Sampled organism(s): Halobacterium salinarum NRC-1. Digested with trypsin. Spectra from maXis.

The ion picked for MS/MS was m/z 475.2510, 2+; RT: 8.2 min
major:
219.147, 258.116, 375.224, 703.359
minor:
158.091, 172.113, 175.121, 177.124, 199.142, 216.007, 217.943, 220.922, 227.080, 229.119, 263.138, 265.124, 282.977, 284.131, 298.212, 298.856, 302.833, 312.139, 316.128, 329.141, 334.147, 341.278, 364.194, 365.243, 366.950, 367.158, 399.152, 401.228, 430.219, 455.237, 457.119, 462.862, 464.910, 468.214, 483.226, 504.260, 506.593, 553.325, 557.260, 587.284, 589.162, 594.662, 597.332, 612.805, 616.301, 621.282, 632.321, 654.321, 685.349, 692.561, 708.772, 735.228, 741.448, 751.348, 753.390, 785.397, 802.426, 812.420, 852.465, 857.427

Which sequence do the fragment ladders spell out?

A precursor at m/z 475.2510 with charge 2+ means a neutral mass of 948.487 Da.

Starting from water plus a proton (19.018), the y series reads from the C-terminus:
y ion 375.224: +356.206 = a stretch that the mass alone does not identify
y ion 504.260: +129.036 = E
y ion 632.321: +128.061 = Q
y ion 703.359: +71.038 = A
y ion 802.426: +99.067 = V
MH+ exceeds the last y ion by 147.07, corresponding to F

So far the sequence reads FVAQE[gap 356.206], with masses in place of the unread parts.

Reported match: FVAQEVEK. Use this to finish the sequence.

356.206 Da is VEK, whose residues add up to 356.206.
Its calculated mass is 948.492 Da, and the precursor gives 948.487.

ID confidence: near certain, 99%
Assignments:
ion	m/z
a2	219.147
EV internal	229.119
AQE internal	329.141
y3	375.224
y4	504.260
y5	632.321
y6-H2O	685.349
y6	703.359
y7-NH3	785.397
y7	802.426